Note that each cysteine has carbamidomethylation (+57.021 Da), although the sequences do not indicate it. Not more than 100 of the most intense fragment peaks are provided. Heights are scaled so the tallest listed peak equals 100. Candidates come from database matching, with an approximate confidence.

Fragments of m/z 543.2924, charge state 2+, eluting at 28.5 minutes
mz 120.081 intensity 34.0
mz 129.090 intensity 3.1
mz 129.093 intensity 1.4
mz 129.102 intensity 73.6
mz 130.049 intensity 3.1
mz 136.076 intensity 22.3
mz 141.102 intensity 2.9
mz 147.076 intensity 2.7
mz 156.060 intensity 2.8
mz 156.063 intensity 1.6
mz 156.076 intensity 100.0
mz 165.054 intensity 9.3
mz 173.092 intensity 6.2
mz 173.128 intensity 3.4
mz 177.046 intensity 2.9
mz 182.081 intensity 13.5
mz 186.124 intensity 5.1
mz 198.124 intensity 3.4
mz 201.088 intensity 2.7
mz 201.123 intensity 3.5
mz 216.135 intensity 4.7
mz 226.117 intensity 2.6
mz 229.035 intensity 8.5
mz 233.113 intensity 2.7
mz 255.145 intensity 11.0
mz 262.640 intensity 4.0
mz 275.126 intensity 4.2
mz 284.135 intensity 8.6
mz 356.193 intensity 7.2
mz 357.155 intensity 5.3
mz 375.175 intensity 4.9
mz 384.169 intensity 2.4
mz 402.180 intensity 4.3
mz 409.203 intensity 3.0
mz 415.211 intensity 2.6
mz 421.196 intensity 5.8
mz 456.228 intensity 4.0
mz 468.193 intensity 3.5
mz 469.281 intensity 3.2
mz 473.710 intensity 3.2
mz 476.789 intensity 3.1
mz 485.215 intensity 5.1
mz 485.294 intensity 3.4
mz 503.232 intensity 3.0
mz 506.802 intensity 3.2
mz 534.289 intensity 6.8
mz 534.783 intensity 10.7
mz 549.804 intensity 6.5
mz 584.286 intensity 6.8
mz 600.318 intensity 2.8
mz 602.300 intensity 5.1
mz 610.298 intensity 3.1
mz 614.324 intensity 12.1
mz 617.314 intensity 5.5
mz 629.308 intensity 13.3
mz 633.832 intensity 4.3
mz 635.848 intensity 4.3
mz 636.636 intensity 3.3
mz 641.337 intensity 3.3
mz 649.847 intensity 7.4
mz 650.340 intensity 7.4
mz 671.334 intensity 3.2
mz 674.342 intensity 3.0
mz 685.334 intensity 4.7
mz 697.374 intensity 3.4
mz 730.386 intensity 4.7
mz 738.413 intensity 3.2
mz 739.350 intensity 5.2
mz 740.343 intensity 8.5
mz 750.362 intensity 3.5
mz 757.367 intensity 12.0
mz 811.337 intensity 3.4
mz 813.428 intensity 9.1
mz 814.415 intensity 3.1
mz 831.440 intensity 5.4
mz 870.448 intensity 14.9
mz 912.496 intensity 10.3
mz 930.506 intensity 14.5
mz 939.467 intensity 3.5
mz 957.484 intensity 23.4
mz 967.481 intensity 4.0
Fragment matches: y1 (156.076), y2 (255.145), y3 (356.193), y4 (469.281), y5 (629.308), y6 (757.367), y7 (870.448), y8 (957.484), b2 (216.135), b5 (617.314), b6 (730.386), b7 (831.440), b8 (930.506), y6-H2O (739.350), y6-NH3 (740.343), y8-H2O (939.467), b2-H2O (198.124), b7-H2O (813.428), b7-NH3 (814.415), b8-H2O (912.496), prec-H2O++ (534.289), prec-NH3++ (534.783), int. SI-CO (173.128), int. SI (201.123), int. IQC (402.180), int. QCLT (503.232)
Candidate: KSIQCLTVH - confident, 99%
PTMs: only the fixed ones
Share of listed intensity explained: 45%
Cleavages seen: 8 of 8
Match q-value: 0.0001
Protein: WD repeat-containing protein 1 (WDR1, O75083)
Protein positions: 321-329
Residues the ladder does not order: none

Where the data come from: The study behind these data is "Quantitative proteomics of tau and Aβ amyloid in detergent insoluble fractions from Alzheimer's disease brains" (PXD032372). Organism of origin: Homo sapiens. Sample conditions: material: frontal cortex; clinical group: Alzheimer's disease. The protease here was Lys-N. Fragmentation: HCD; instrument: Orbitrap Eclipse.